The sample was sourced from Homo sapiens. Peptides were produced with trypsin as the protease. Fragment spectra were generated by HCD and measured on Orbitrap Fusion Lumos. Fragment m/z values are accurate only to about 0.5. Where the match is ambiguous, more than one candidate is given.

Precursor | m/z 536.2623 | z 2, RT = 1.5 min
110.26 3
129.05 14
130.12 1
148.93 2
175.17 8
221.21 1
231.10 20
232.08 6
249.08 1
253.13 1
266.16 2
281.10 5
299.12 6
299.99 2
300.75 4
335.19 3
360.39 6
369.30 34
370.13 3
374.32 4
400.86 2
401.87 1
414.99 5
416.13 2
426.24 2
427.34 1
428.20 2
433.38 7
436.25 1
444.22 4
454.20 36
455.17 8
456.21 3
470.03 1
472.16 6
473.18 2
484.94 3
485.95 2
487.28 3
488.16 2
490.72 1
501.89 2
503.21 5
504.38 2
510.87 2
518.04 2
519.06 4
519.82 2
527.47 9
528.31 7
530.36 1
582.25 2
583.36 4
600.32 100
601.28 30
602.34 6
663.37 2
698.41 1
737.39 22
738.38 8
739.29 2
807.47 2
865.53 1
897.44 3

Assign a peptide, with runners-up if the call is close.
CCKHPEAKR
Probability correct: 99%

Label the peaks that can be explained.
* 175.17 = y1
* 300.75 = y5²⁺
* 335.19 = b3
* 369.30 = y6²⁺
* 374.32 = y3
* 433.38 = y7²⁺
* 444.22 = a4
* 454.20 = b4-H2O
* 472.16 = b4
* 473.18 = b4+i
* 484.94 = y8²⁺
* 503.21 = y4
* 504.38 = y4+i
* 527.47 = p-H2O²⁺
* 582.25 = y5-H2O
* 583.36 = y5-NH3
* 600.32 = y5
* 601.28 = y5+i
* 737.39 = y6
* 738.38 = y6+i
* 897.44 = b8

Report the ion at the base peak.
m/z 600.32 = y5; the last 5 residues (PEAKR), charge 1+.

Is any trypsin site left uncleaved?
2 altogether: after K3 and K8.

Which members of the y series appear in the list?
y1, y3, y4, y5, y6, y7 and y8.

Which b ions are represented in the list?
b3, b4 and b8.